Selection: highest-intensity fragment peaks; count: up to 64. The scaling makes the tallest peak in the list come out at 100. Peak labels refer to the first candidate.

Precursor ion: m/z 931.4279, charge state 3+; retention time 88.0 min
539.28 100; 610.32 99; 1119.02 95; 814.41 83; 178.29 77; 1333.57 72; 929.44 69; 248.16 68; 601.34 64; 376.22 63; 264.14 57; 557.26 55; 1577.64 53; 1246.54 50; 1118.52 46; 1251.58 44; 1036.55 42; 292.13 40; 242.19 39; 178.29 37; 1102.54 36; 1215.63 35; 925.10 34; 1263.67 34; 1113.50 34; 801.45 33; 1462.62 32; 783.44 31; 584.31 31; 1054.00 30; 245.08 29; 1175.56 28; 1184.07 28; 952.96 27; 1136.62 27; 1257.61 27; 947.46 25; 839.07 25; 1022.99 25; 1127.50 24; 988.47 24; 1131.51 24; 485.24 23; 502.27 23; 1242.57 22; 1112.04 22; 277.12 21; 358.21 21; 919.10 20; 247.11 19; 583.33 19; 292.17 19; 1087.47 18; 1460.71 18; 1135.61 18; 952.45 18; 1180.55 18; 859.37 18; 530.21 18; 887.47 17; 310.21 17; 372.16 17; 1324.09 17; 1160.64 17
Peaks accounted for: y2 (248.16) | y3 (376.22) | y4 (539.28) | y5 (610.32) | y7 (814.41) | y8 (929.44) | y9 (1131.51) | y10 (1246.54) | y11 (1333.57) | y12 (1462.62) | y13 (1577.64) | b2 (292.13) | b4 (502.27) | b5 (601.34) | b7 (801.45) | b10 (1102.54) | b11 (1215.63) | y3-H2O (358.21) | y9-H2O (1113.50) | y9-H2O++ (557.26) | y19-H2O++ (1087.47) | y22-NH3++ (1242.57) | y23-NH3++ (1324.09) | b3-NH3 (372.16) | b4-NH3 (485.24) | b5-H2O (583.33) | b5-NH3 (584.31) | b7-H2O (783.44) | a2 (264.14) | internal ED (245.08) | internal PIV (310.21)
Assignment: QYPIVSIEDGLDESDW[Oxidation]DGFAYQTK 90%
Formula: C125H178N28O45
Monoisotopic mass: 2791.2501 Da
Share of listed intensity explained: 58%
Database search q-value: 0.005

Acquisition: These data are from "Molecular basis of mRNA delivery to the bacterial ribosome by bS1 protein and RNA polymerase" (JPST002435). The sample analysed here came from Escherichia coli. Conditions of this sample: fraction: peptide SEC fraction 8. Peptides were produced with trypsin as the protease. The instrument was Orbitrap Fusion Lumos, and the fragmentation method was HCD.